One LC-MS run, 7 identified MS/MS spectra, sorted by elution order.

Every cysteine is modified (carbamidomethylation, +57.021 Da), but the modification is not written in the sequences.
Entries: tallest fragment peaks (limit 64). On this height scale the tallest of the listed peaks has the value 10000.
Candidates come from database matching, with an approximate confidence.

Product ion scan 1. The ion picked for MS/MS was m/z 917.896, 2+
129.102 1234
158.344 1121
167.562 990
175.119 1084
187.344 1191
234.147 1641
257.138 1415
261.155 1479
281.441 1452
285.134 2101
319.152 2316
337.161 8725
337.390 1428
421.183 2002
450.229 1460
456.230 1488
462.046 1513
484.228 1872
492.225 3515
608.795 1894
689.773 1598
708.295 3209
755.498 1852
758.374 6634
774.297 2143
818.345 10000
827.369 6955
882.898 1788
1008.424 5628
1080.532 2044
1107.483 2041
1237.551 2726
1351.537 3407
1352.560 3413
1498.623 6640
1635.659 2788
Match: AQHFDEVWNSEACNK
Match confidence: high
PTMs: only the fixed ones | Measured neutral mass: 1833.777 Da | Order not shown by the fragments: A1-Q2, D5-E6, W8-N9, S10-E11, N14-K15
Annotated peaks: 818.345 (y13++); 337.161 (b3); 827.369 (b7); 1498.623 (y12); 1008.424 (y8); 492.225 (y4); 1351.537 (y11); 708.295 (y6); 1635.659 (y13); 319.152 (b3-H2O); 285.134 (int. HF); 1107.483 (y9); 421.183 (y3); 484.228 (b4); 261.155 (y2); 257.138 (int. HF-CO); 129.102 (y1-H2O)

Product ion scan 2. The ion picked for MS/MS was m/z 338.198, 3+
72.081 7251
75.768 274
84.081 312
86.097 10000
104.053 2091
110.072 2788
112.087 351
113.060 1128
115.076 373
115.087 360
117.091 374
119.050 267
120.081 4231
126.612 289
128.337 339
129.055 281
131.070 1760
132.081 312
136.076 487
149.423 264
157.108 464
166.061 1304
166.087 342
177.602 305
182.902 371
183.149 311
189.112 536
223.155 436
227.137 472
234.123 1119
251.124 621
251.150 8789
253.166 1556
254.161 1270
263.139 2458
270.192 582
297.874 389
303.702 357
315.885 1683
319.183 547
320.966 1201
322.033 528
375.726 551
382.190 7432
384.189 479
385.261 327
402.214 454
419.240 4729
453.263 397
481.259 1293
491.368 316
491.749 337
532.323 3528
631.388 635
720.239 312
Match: LHMVLRPF
Match confidence: high
PTMs: none | Measured neutral mass: 1011.572 Da | Order not shown by the fragments: L1-H2
Annotated peaks: 86.097 (Imm-L/I); 251.150 (b2); 382.190 (b3); 72.081 (Imm-V); 419.240 (y3); 120.081 (Imm-F); 532.323 (y4); 110.072 (Imm-H); 263.139 (y2); 104.053 (Imm-M); 481.259 (b4); 254.161 (int. RP); 631.388 (y5); 270.192 (int. LR); 375.726 (b6++); 402.214 (y3-NH3); 223.155 (a2); 453.263 (a4); 112.087 (Imm-R-NH3); 166.087 (y1)

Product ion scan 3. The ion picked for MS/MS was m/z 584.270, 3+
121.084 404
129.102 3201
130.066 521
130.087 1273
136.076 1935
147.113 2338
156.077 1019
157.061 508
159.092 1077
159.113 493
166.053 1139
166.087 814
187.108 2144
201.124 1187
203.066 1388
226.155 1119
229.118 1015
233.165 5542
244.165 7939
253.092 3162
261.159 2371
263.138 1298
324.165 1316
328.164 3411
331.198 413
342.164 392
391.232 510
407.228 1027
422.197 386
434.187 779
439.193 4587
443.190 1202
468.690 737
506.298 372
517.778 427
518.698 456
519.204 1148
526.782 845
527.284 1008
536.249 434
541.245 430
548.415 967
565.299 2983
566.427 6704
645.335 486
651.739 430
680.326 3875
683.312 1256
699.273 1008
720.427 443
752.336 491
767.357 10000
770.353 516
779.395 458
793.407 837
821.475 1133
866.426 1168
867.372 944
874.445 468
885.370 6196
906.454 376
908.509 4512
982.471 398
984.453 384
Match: SVHDPFSDVSDSSFPK
Match confidence: high
PTMs: none | Measured neutral mass: 1749.788 Da | Order not shown by the fragments: S1-V2
Annotated peaks: 767.357 (y7); 244.165 (y2); 885.370 (b8); 439.193 (b4); 680.326 (y6); 129.102 (y1-H2O); 253.092 (int. HD); 565.299 (y5); 147.113 (y1); 187.108 (b2); 203.066 (int. SD); 324.165 (b3); 130.087 (y1-NH3); 683.312 (b6); 443.190 (b8++); 866.426 (y8); 226.155 (y2-H2O); 867.372 (b8-H2O); 434.187 (b8-H2O++); 770.353 (b7); 391.232 (y3); 159.113 (a2); 752.336 (b7-H2O); 536.249 (b5); 342.164 (b6++); 984.453 (b9)

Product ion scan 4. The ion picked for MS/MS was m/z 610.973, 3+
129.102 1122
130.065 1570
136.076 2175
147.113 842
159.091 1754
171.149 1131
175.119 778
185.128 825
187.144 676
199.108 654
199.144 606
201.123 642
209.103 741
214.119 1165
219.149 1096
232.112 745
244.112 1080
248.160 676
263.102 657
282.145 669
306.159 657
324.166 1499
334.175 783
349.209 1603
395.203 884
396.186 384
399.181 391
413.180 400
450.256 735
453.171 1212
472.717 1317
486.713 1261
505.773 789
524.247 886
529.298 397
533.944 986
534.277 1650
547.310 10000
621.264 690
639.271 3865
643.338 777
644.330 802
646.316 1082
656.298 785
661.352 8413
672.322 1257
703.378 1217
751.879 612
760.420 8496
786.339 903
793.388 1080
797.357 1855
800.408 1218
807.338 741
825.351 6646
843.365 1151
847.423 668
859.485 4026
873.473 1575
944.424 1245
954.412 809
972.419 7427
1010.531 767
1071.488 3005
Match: SVHAEDWFVVNPTTTK
Match confidence: high
PTMs: none | Measured neutral mass: 1829.897 Da | Order not shown by the fragments: S1-H3
Annotated peaks: 547.310 (y5); 760.420 (y7); 661.352 (y6); 972.419 (b8); 825.351 (b7); 859.485 (y8); 639.271 (b6); 1071.488 (b9); 797.357 (a7); 159.091 (Imm-W); 349.209 (y3); 324.166 (b3); 486.713 (b8++); 944.424 (a8); 453.171 (int. HAED); 214.119 (int. VN); 171.149 (int. VV-CO); 129.102 (y1-H2O); 524.247 (b5); 395.203 (b4); 147.113 (y1); 954.412 (b8-H2O); 644.330 (y6-NH3); 643.338 (y6-H2O); 209.103 (int. HA); 807.338 (b7-H2O); 450.256 (y4); 621.264 (b6-H2O); 248.160 (y2); 306.159 (b3-H2O); 199.108 (int. PT); 199.144 (int. VV); 413.180 (b7++); 529.298 (y5-H2O)

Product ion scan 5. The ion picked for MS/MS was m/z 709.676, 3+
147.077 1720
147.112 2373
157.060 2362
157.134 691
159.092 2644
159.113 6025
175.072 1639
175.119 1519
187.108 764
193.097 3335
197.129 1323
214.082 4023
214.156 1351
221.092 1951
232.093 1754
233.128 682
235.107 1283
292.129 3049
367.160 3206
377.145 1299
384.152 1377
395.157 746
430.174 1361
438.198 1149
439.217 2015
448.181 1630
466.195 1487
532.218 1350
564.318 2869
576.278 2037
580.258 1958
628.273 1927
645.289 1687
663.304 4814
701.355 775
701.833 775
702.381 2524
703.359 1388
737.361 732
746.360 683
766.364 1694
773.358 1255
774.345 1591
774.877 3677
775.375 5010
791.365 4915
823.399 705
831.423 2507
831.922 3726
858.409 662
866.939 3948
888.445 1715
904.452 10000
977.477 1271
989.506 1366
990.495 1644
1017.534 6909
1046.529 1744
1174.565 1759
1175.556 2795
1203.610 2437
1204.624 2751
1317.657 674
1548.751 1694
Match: SSGYALGSSNWIIQSHYEK
Match confidence: high
PTMs: none | Measured neutral mass: 2126.006 Da | Order not shown by the fragments: Y17-E18
Annotated peaks: 904.452 (y7); 1017.534 (y8); 775.375 (y13++ iso1); 791.365 (y6); 663.304 (y5); 214.082 (b3-H2O); 866.939 (y15++); 831.922 (y14++ iso1); 774.877 (y13++); 193.097 (int. GY-CO); 367.160 (a4); 292.129 (int. GYA); 1204.624 (y9 iso1); 159.092 (Imm-W); 831.423 (y14++); 1203.610 (y9); 147.112 (y1); 157.060 (b2-H2O); 576.278 (y4); 439.217 (y3); 221.092 (int. GY); 232.093 (b3); 147.077 (a2); 766.364 (y13-NH3++); 1548.751 (y13); 645.289 (y5-H2O); 175.072 (b2); 448.181 (b5-H2O); 774.345 (y6-NH3); 466.195 (b5); 430.174 (int. HYE); 377.145 (b4-H2O); 235.107 (int. YA); 773.358 (y6-H2O); 438.198 (a5); 395.157 (b4); 737.361 (y12-H2O++); 746.360 (y12++); 1317.657 (y10); 858.409 (y15-NH3++)

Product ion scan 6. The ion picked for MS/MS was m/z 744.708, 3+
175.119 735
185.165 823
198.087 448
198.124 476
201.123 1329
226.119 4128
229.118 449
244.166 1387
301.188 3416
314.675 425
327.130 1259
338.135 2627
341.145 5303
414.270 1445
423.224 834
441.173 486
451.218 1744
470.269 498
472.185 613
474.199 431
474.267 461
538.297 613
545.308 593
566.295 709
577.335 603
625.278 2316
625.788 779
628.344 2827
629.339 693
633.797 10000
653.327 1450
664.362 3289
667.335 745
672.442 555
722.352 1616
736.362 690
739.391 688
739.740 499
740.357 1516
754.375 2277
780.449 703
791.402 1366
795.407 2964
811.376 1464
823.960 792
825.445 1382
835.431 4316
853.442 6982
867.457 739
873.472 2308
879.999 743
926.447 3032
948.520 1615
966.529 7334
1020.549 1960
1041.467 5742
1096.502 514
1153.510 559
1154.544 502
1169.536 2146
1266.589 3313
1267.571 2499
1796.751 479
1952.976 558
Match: VISEHSSLLPQDMMSYIGPK
Match confidence: high
PTMs: none | Measured neutral mass: 2231.102 Da | Order not shown by the fragments: V1-H5, P19-K20
Annotated peaks: 633.797 (y11++); 966.529 (b9); 853.442 (b8); 1041.467 (y9); 341.145 (int. PQD); 835.431 (b8-H2O); 226.119 (int. PQ); 301.188 (y3); 1266.589 (y11); 664.362 (y6); 926.447 (y8); 795.407 (y7); 625.278 (y11-NH3++); 1169.536 (y10); 722.352 (b7-H2O); 948.520 (b9-H2O); 740.357 (b7); 653.327 (b6); 414.270 (y4); 244.166 (y2); 825.445 (a8); 201.123 (int. IS); 185.165 (a2); 566.295 (b5); 472.185 (int. PQDM); 538.297 (a5); 577.335 (y5); 441.173 (int. SEHS); 198.124 (int. PQ-CO)

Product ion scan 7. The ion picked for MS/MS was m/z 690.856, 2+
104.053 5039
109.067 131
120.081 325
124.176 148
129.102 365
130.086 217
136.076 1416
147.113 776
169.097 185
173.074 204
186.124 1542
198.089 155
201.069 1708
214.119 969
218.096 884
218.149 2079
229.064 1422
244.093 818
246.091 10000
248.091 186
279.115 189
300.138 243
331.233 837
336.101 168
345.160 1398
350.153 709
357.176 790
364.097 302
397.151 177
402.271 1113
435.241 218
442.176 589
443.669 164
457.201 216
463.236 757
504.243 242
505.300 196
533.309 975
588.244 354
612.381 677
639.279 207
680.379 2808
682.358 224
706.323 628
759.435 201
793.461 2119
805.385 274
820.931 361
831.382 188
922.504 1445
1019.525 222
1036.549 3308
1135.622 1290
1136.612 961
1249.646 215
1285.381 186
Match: MNVNEIFMAIAK
Match confidence: high
PTMs: none | Measured neutral mass: 1379.697 Da | Order not shown by the fragments: none
Annotated peaks: 246.091 (b2); 104.053 (Imm-M); 1036.549 (y9); 680.379 (y6); 793.461 (y7); 218.149 (y2); 186.124 (int. NV-CO); 922.504 (y8); 229.064 (b2-NH3); 345.160 (b3); 1135.622 (y10); 402.271 (y4); 533.309 (y5); 214.119 (int. NV); 218.096 (a2); 331.233 (y3); 244.093 (int. NE); 357.176 (int. NEI); 147.113 (y1); 463.236 (int. IFMA); 350.153 (int. FMA); 442.176 (b4-NH3); 129.102 (y1-H2O); 588.244 (b5); 120.081 (Imm-F); 504.243 (int. NEIF); 1019.525 (y9-NH3); 130.086 (y1-NH3); 457.201 (int. NVNE); 1249.646 (y11); 279.115 (int. FM)

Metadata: Sample from Homo sapiens. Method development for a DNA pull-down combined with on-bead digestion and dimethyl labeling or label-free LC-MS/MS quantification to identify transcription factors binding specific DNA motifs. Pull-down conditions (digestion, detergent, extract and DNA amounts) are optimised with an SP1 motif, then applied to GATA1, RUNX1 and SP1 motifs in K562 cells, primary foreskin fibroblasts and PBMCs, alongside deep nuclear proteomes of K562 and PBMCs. Conditions of this sample: material: peripheral blood mononuclear cell nuclear extract; treatment: none (nuclear proteome); extract: nuclear extract, FASP digest; method: label-free, SAX fractionation; fraction: SAX pH 5. Spectra were acquired by HCD fragmentation.